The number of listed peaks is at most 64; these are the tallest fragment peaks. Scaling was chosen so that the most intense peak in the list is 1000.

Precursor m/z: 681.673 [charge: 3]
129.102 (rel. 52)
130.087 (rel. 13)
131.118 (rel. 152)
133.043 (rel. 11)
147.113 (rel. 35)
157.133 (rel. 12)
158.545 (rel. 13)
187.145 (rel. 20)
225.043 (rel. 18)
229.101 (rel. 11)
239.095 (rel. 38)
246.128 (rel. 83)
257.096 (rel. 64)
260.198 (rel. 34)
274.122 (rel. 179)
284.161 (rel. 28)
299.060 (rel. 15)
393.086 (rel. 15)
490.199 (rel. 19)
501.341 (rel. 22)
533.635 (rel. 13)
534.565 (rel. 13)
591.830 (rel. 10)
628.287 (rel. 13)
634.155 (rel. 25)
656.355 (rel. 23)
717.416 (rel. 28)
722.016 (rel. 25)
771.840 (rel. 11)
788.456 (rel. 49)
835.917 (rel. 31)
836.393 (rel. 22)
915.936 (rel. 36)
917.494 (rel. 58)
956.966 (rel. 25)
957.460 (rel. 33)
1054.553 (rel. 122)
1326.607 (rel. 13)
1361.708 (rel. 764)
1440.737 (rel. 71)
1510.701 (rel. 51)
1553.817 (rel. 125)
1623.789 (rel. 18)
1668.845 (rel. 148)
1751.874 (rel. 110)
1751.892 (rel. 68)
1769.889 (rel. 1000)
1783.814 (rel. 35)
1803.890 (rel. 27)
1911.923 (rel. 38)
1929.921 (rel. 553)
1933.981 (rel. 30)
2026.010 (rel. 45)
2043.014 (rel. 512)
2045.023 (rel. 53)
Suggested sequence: LC(+57.02)TDLEEKHEASEIQIK
Chance of being right: 0.99
Mods: carbamidomethylation on C2
Monoisotopic mass: 2041.9990 Da
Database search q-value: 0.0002
Protein: Thyroid receptor-interacting protein 11 (TRIP11, Q15643)
Protein's organism: Homo sapiens
Neutral mass: 2041.997 Da
Order not fixed by the main ion series: S12-E13, I14-Q15
Peak annotations: 129.10 [y1-H2O]; 130.09 [y1-NH3]; 133.04 [C(cam) immonium]; 147.11 [y1]; 246.13 [a2]; 260.20 [y2]; 274.12 [b2]; 490.20 [b4]; 501.34 [y4]; 591.83 [y10++]; 628.29 [b10++]; 656.36 [y11++]; 717.42 [y6]; 771.84 [b13++]; 788.46 [y7]; 917.49 [y8]; 1054.55 [y9]; 1326.61 [b11]; 1440.74 [y12]; 1553.82 [y13]; 1668.85 [y14]; 1751.87 [y15-H2O]; 1769.89 [y15]; 1783.81 [b15]; 1911.92 [y16-H2O]; 1929.92 [y16]; 2043.01 [precursor]

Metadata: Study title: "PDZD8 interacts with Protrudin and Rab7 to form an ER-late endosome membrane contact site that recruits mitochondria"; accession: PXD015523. The sample originates from Homo sapiens. Cleaved with trypsin. Measured on Q Exactive Plus. Fragments with a clear isotope pattern were recalculated as singly charged ions.